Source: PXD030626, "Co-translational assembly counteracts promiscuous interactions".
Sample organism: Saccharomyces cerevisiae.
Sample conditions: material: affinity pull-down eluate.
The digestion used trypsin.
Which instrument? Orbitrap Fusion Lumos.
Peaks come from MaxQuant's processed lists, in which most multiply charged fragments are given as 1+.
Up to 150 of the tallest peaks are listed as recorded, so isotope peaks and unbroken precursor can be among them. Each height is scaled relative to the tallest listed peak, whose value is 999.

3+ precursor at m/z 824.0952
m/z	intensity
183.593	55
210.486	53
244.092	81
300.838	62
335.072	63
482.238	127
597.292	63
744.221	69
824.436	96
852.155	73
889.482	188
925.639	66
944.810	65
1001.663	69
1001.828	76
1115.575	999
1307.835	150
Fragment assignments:
244.092 int. DQ
889.482 y8
1115.575 y10
Possible sequences:
1) GSALDQLLDSIELPEGWTGLLDK (confidence 0.60)
Neutral mass: 2469.264 Da